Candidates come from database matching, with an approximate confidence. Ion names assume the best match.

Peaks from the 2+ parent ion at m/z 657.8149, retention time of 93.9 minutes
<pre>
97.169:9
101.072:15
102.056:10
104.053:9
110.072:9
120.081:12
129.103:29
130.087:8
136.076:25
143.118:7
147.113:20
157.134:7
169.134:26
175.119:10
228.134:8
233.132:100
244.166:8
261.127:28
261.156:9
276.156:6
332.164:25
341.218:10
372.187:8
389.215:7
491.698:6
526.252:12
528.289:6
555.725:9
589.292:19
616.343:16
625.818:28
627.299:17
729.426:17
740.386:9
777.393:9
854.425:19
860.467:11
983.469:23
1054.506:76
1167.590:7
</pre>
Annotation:
147.113 y1+ +K
276.156 y2+ +E
526.252 y4+ +SY
627.299 y5+ +T
740.386 y6+ +L
854.425 y7+ +N
983.469 y8+ +E
1054.506 y9+ +A
1167.590 y10+ +I
261.127 b2+ +M[+15.9949]I
332.164 b3+ +A
129.103 y1-H2O+
130.087 y1-NH3+
233.132 a2+
625.818 parent-CH4SO++
228.134 internal NL
102.056 immonium E
104.053 immonium M
136.076 immonium Y
Match: M[+15.9949]IAENLTSYEK
Est. probability: 99%
Also possible: n/a
Modified residues: oxidation on M1
Intensity explained: 67%
Cleavages seen: 9 of 10
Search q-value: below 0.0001
Precursor neutral mass: 1313.615 Da
Order not shown by the fragments: S8-Y9

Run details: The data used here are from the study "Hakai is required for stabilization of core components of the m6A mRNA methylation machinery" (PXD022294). Source organism: Drosophila melanogaster. Conditions of this sample: strain: S2R+; material: cells; genotype: control knockdown (lacZ dsRNA). Proteins were digested with trypsin. Recorded with HCD fragmentation (instrument: Q Exactive Plus).